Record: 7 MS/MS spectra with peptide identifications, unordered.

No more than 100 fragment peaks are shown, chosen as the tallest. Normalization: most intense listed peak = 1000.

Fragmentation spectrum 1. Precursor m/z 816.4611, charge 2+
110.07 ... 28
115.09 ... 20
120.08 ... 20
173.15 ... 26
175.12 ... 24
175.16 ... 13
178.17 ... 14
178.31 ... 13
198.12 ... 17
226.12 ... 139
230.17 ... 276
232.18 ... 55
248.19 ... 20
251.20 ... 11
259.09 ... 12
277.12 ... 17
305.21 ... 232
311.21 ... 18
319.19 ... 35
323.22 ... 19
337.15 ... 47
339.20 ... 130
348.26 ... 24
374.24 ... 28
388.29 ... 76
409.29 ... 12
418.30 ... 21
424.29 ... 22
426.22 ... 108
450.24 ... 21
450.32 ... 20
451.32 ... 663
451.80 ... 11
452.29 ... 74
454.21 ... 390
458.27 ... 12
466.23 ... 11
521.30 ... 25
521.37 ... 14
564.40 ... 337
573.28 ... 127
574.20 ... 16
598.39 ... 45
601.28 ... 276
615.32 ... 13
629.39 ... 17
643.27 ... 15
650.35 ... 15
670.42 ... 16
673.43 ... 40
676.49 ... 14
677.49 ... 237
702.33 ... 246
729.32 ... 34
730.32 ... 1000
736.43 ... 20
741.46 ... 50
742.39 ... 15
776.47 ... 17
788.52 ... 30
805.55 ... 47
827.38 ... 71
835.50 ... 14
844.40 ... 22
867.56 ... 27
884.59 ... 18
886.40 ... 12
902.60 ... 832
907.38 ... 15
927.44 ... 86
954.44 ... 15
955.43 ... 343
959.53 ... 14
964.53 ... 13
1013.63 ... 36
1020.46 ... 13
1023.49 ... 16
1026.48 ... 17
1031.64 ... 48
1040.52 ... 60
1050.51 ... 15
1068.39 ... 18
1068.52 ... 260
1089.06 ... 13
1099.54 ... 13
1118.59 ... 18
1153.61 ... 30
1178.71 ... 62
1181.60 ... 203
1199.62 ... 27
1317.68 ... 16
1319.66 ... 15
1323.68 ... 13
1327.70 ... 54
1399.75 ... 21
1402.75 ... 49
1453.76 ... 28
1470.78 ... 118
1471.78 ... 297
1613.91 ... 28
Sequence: [+304.2071]-C[+45.9877]FEPQLLK[+304.2071] (90%)
Peak labels: 451.32 = y1 +K[+304.2071]; 564.40 = y2 +L; 677.49 = y3 +L; 805.55 = y4 +Q; 902.60 = y5 +P; 451.80 = y5^2; 1031.64 = y6 +E; 1178.71 = y7 +F; 454.21 = b1 +[+304.2071]-C[+45.9877]; 601.28 = b2 +F; 730.32 = b3 +E; 827.38 = b4 +P; 955.43 = b5 +Q; 1068.52 = b6 +L; 1181.60 = b7 +L; 788.52 = y4-17; 1013.63 = y6-18; 1050.51 = b6-18; 426.22 = a1; 573.28 = a2; 702.33 = a3; 927.44 = a5; 1040.52 = a6; 1153.61 = a7; 198.12 = int. PQ-28; 226.12 = int. PQ; 277.12 = int. FE; 339.20 = int. PQL; 452.29 = int. PQLL; 120.08 = F immonium; 305.21 = cleaved tag

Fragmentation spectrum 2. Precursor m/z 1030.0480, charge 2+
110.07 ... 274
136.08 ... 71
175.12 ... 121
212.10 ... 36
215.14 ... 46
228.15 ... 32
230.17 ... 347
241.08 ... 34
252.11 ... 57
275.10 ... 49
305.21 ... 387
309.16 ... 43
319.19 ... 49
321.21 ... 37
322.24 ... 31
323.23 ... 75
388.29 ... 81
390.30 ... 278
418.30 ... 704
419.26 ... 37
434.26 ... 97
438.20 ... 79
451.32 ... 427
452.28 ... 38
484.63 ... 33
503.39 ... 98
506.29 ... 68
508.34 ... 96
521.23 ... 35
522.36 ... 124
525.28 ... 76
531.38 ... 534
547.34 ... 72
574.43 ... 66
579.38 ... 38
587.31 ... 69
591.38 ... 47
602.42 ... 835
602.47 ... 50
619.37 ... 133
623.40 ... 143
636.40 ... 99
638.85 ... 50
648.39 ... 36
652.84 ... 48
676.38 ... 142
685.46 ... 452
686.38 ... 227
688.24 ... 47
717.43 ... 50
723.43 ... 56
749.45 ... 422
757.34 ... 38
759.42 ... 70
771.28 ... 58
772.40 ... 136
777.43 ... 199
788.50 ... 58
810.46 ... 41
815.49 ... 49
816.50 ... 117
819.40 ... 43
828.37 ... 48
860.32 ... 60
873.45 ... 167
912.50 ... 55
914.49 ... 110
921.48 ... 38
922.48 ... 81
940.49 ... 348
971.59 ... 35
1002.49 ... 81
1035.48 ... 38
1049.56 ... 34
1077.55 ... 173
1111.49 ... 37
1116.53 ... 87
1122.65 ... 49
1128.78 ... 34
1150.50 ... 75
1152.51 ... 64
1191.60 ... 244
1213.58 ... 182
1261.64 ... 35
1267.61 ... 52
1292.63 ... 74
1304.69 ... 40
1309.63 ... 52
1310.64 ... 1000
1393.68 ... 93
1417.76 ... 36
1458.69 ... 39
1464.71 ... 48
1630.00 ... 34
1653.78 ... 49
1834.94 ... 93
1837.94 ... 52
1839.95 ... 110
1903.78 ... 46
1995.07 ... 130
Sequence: [+304.2071]-LLAM[+15.9949]PPNETC[+45.9877]TAK[+304.2071] (90%)
Peak labels: 451.32 = y1 +K[+304.2071]; 522.36 = y2 +A; 623.40 = y3 +T; 772.40 = y4 +C[+45.9877]; 873.45 = y5 +T; 1002.49 = y6 +E; 1116.53 = y7 +N; 1213.58 = y8 +P; 1310.64 = y9 +P; 418.30 = b1 +[+304.2071]-L; 531.38 = b2 +L; 602.42 = b3 +A; 749.45 = b4 +M[+15.9949]; 1292.63 = y9-18; 1393.68 = y10-64; 1464.71 = y11-64; 685.46 = b4-64; 1122.65 = b8-64; 390.30 = a1; 503.39 = a2; 574.43 = a3; 212.10 = int. PN; 309.16 = int. PPN; 438.20 = int. PPNE; 688.24 = int. PPNETC[+45.9877]; 305.21 = cleaved tag

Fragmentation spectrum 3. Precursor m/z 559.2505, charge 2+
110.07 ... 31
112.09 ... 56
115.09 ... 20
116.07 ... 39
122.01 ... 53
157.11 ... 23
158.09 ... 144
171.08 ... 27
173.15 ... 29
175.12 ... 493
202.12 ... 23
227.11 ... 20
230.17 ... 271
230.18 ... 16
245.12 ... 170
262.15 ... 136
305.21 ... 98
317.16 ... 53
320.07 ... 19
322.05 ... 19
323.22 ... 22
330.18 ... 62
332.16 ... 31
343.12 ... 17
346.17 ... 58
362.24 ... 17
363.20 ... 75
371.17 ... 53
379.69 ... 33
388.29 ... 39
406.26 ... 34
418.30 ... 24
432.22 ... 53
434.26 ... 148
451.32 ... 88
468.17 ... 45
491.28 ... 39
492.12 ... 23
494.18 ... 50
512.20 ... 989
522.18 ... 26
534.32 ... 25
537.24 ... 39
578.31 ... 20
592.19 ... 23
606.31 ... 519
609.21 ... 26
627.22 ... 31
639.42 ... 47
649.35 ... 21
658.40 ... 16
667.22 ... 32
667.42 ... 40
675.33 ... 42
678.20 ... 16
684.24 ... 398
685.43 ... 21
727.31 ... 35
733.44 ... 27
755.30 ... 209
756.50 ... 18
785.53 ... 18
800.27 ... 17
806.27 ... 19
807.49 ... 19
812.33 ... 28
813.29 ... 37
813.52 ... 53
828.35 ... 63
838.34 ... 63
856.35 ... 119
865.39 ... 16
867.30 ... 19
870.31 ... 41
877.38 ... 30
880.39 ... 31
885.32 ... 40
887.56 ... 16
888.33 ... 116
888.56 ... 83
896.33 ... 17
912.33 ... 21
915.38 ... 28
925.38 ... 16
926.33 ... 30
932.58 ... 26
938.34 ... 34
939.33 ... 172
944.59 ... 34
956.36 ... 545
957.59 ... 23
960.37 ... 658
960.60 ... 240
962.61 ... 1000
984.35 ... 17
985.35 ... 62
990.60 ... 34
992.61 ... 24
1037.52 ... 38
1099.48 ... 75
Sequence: [+304.2071]-EGDC[+45.9877]TSR (90%)
Peak labels: 175.12 = y1 +R; 262.15 = y2 +S; 363.20 = y3 +T; 512.20 = y4 +C[+45.9877]; 627.22 = y5 +D; 684.24 = y6 +G; 434.26 = b1 +[+304.2071]-E; 491.28 = b2 +G; 606.31 = b3 +D; 755.30 = b4 +C[+45.9877]; 856.35 = b5 +T; 157.11 = y1-18; 158.09 = y1-17; 245.12 = y2-17; 346.17 = y3-17; 494.18 = y4-18; 609.21 = y5-18; 667.22 = y6-17; 838.34 = b5-18; 925.38 = b6-18; 406.26 = a1; 578.31 = a3; 727.31 = a4; 828.35 = a5; 322.05 = int. GDC[+45.9877]; 112.09 = R-17 immonium; 305.21 = cleaved tag

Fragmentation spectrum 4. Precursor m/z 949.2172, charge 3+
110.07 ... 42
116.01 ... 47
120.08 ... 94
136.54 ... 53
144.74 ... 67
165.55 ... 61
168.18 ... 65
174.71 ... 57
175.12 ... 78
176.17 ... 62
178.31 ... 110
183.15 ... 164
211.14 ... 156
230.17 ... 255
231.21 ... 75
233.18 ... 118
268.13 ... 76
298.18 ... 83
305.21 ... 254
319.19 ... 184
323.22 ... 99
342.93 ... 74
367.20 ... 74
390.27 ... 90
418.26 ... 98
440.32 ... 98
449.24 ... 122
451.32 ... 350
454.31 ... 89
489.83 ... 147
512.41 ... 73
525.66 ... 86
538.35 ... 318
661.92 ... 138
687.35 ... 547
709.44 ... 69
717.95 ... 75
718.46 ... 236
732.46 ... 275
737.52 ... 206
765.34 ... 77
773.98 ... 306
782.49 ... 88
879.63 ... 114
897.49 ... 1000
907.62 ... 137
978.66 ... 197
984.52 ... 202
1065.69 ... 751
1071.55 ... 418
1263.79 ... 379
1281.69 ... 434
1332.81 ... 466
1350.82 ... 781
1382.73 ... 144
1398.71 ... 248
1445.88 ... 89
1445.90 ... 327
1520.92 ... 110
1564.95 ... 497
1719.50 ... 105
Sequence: [+304.2071]-K[+304.2071]GLASPTSITPISSPLC[+45.9877]SK[+304.2071] (90%)
Peak labels: 451.32 = y1 +K[+304.2071]; 538.35 = y2 +S; 687.35 = y3 +C[+45.9877]; 897.49 = y5 +PL; 449.24 = y5^2; 984.52 = y6 +S; 1071.55 = y7 +S; 1281.69 = y9 +PI; 1382.73 = y10 +T; 737.52 = b1 +[+304.2071]-K[+304.2071]; 907.62 = b3 +GL; 454.31 = b3^2; 978.66 = b4 +A; 489.83 = b4^2; 1065.69 = b5 +S; 1263.79 = b7 +PT; 1350.82 = b8 +S; 732.46 = b9^2 +I; 1564.95 = b10 +T; 1332.81 = b8-18; 1445.90 = b9-18; 773.98 = b10-18^2; 879.63 = a3; 183.15 = int. PI-28; 211.14 = int. PI; 298.18 = int. PIS; 305.21 = cleaved tag

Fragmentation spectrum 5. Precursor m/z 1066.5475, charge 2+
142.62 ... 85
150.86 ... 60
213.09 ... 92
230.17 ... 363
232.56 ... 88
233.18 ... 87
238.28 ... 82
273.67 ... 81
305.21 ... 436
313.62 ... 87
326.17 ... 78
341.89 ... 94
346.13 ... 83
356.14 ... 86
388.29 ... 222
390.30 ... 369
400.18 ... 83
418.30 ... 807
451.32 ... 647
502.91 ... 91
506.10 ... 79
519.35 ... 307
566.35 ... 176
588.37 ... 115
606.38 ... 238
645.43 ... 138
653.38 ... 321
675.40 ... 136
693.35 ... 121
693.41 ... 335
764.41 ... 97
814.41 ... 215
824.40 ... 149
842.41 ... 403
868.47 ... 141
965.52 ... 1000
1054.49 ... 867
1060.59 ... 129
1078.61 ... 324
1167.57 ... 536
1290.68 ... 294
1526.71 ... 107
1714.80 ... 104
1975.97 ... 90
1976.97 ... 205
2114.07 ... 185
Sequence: [+304.2071]-LTSSC[+45.9877]PDLPSQSDK[+304.2071] (90%)
Peak labels: 451.32 = y1 +K[+304.2071]; 566.35 = y2 +D; 653.38 = y3 +S; 868.47 = y5 +SQ; 965.52 = y6 +P; 1078.61 = y7 +L; 1290.68 = y9 +PD; 1526.71 = y11 +SC[+45.9877]; 1714.80 = y13 +TS; 418.30 = b1 +[+304.2071]-L; 519.35 = b2 +T; 606.38 = b3 +S; 693.41 = b4 +S; 842.41 = b5 +C[+45.9877]; 1054.49 = b7 +PD; 1167.57 = b8 +L; 764.41 = y4-17; 1060.59 = y7-18; 588.37 = b3-18; 675.40 = b4-18; 824.40 = b5-18; 390.30 = a1; 814.41 = a5; 213.09 = int. PD; 326.17 = int. PDL; 400.18 = int. PSQS; 305.21 = cleaved tag

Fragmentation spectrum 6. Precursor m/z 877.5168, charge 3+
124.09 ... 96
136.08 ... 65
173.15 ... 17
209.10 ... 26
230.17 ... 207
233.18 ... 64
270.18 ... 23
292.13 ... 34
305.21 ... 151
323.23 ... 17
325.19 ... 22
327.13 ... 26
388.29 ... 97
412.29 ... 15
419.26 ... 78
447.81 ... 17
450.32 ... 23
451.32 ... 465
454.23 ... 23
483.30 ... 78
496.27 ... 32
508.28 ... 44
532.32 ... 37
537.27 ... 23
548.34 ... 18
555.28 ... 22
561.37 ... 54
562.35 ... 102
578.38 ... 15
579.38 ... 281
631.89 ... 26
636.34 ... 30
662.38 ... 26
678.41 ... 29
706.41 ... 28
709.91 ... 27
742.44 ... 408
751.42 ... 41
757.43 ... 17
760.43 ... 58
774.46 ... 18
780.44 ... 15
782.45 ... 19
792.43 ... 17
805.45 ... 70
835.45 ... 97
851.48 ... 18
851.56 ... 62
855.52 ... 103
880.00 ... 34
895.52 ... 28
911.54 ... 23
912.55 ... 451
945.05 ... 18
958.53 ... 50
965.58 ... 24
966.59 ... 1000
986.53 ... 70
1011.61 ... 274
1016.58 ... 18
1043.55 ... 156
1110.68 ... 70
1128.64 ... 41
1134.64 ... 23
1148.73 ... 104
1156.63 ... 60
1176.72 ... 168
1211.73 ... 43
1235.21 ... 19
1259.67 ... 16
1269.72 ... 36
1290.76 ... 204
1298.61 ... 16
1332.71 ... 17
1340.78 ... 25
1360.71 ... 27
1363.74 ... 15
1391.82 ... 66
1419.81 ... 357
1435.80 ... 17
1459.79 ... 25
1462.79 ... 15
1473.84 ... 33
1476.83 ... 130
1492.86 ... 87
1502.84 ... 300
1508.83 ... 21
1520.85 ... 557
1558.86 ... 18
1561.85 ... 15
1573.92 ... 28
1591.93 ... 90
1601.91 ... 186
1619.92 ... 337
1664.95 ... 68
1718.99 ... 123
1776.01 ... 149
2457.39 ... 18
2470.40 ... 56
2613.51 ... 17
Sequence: (tmtpro)-NK(tmtpro)DPLNETVVGLYQK(tmtpro) (99%)
Peak labels: 451.32 = y1 +K(tmtpro); 579.38 = y2 +Q; 742.44 = y3 +Y; 855.52 = y4 +L; 912.55 = y5 +G; 1011.61 = y6 +V; 1110.68 = y7 +V; 1211.73 = y8 +T; 1340.78 = y9 +E; 1664.95 = y12 +PLN; 419.26 = b1 +(tmtpro)-N; 851.56 = b2 +K(tmtpro); 966.59 = b3 +D; 532.32 = b4^2 +P; 1176.72 = b5 +L; 1290.76 = b6 +N; 1419.81 = b7 +E; 1520.85 = b8 +T; 1619.92 = b9 +V; 1718.99 = b10 +V; 1776.01 = b11 +G; 945.05 = b12^2 +L; 561.37 = y2-18; 562.35 = y2-17; 895.52 = y5-17; 662.38 = y9-17^2; 1502.84 = b8-18; 1601.91 = b9-18; 851.48 = b10-17^2; 880.00 = b11-17^2; 1148.73 = a5; 1391.82 = a7; 1492.86 = a8; 1591.93 = a9; 270.18 = int. VGL; 292.13 = int. YQ; 325.19 = int. PLN; 454.23 = int. PLNE; 548.34 = int. K(tmtpro)D; 555.28 = int. PLNET; 136.08 = Y immonium; 305.21 = cleaved tag

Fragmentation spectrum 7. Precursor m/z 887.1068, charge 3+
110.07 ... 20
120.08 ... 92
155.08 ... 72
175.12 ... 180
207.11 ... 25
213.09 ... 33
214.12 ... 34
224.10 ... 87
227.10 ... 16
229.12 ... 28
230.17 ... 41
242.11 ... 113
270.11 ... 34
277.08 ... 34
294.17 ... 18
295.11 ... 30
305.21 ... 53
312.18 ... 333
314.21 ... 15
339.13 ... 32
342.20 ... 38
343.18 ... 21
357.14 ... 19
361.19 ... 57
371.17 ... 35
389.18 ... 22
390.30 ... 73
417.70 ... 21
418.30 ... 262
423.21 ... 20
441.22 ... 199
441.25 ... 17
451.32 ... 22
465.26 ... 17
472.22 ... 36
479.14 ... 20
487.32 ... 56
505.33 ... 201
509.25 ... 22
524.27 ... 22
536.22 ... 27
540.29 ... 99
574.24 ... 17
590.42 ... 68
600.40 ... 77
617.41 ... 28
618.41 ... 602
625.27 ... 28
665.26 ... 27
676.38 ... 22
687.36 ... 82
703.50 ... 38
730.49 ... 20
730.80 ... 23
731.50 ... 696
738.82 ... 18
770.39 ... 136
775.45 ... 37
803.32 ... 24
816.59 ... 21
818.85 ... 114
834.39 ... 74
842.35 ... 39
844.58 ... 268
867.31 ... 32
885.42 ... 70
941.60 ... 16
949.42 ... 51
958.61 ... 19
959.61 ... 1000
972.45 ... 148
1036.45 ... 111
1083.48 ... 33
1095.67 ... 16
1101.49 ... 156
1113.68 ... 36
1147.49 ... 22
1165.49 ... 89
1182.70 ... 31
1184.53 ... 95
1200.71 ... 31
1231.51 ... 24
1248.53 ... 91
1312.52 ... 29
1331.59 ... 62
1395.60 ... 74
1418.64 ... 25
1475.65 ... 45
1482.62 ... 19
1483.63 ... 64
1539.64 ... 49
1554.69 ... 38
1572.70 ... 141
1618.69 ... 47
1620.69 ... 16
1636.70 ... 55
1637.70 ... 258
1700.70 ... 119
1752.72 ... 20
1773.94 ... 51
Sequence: (tmtpro)-ISLLLDPGSFM(ox)ESDM(ox)FVEHR (99%)
Peak labels: 175.12 = y1 +R; 312.18 = y2 +H; 441.22 = y3 +E; 540.29 = y4 +V; 687.36 = y5 +F; 834.39 = y6 +M(ox); 417.70 = y6^2; 949.42 = y7 +D; 1036.45 = y8 +S; 1165.49 = y9 +E; 1312.52 = y10 +M(ox); 1700.70 = y14; 418.30 = b1 +(tmtpro)-I; 505.33 = b2 +S; 618.41 = b3 +L; 731.50 = b4 +L; 844.58 = b5 +L; 959.61 = b6 +D; 1113.68 = b8 +PG; 1200.71 = b9 +S; 294.17 = y2-18; 423.21 = y3-18; 770.39 = y6-64; 885.42 = y7-64; 972.45 = y8-64; 1101.49 = y9-64; 1147.49 = y9-18; 574.24 = y9-18^2; 1248.53 = y10-64; 1395.60 = y11-64; 1482.62 = y12-64; 1539.64 = y13-64; 1636.70 = y14-64; 842.35 = y14-17^2; 487.32 = b2-18; 600.40 = b3-18; 941.60 = b6-18; 1095.67 = b8-18; 1182.70 = b9-18; 390.30 = a1; 590.42 = a3; 703.50 = a4; 816.59 = a5; 155.08 = int. PG; 213.09 = int. DP; 224.10 = int. PGS-18; 229.12 = int. LD; 242.11 = int. PGS; 270.11 = int. DPG; 277.08 = int. M(ox)E; 295.11 = int. FM(ox); 314.21 = int. SLL; 342.20 = int. LLD; 357.14 = int. DPGS; 389.18 = int. PGSF; 479.14 = int. M(ox)ESD; 536.22 = int. PGSFM(ox); 665.26 = int. PGSFM(ox)E; 110.07 = H immonium; 120.08 = F immonium; 305.21 = cleaved tag

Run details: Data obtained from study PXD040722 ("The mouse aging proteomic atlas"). Sample species: Mus musculus. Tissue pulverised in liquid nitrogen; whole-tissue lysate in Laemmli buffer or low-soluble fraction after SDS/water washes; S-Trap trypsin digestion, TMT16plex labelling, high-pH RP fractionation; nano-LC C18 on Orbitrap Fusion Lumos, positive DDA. Peptides were generated by digestion with trypsin. The mass spectrometer used for acquisition was Orbitrap Fusion Lumos.